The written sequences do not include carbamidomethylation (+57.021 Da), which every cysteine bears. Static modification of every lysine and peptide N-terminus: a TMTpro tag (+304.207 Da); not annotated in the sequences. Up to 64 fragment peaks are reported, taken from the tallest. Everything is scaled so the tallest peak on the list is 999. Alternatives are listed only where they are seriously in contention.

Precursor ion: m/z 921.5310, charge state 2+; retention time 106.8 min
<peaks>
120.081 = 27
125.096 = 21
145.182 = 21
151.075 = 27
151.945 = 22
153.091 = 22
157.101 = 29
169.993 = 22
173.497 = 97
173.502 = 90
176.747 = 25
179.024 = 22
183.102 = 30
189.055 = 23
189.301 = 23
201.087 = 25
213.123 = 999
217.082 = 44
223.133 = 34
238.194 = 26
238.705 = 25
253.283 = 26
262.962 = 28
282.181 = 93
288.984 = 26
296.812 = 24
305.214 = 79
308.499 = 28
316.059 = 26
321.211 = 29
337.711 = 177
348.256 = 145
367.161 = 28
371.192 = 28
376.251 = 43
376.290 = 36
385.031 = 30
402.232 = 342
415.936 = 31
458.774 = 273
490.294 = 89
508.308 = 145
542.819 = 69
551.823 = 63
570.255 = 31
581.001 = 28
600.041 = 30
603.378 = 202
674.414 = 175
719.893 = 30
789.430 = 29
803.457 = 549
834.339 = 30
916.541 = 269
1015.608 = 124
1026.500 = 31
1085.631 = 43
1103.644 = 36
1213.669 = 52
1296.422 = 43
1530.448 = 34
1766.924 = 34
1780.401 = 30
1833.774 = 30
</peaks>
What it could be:
1) ANLAELVSELVSVPP (0.99)
Chemical formula: C77[13C]7H141N17[15N]2O26; Calculated mass: 1841.0471 Da; Bonds covered: 8 of 14; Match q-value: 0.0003; Source protein: Solute carrier family 41 member 3 (Slc41a3, Q3SWT5); Protein's organism: Rattus norvegicus; Neutral mass: 1841.047 Da; Order not shown by the fragments: S8-V13
Assignments:
201.087  internal AE
213.123  y(2)
217.082  internal SE
305.214  tag ion
348.256  a(1)
376.251  b(1)
490.294  b(2)
603.378  b(3)
674.414  b(4)
803.457  b(5)
916.541  b(6)
1015.608  b(7)
1213.669  b(9)-H2O

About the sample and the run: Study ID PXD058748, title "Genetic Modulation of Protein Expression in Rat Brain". Organism of origin: Rattus norvegicus. The sample: material: whole brain. The peptides come from proteins digested with trypsin. Mass spectrometer Orbitrap Fusion, fragmentation HCD.